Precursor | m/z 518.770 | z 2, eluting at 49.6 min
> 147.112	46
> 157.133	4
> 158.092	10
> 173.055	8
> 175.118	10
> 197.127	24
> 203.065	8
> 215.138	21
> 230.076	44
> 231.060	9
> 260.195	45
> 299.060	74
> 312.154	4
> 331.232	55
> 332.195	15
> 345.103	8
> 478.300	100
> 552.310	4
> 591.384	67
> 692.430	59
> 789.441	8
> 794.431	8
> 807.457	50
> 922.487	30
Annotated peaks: {"y(1)": 147.112, "y(2)": 260.195, "y(3)": 331.232, "y(4)": 478.300, "y(5)": 591.384, "y(6)": 692.430, "y(7)": 807.457, "y(8)": 922.487, "b(3)": 230.076, "b(4)": 345.103, "y(7)-H2O": 789.441, "int. GD": 173.055, "int. TL-H2O": 197.127, "int. DD-CO": 203.065, "int. TL": 215.138, "int. DD": 231.060, "int. LFA": 332.195}
First choice: GGDDTLFALK
Confidence: confident, 99%
Share of listed intensity explained: 84% | Cleavages seen: 8 of 9 | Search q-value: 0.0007 | Precursor neutral mass: 1035.525 Da | Order not shown by the fragments: none

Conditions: Recorded for this sample: organism: Homo sapiens; material: dental calculus (archaeological); extract: SP3 protein extraction, trypsin digest. Digestion was done with trypsin. Which instrument? Q Exactive.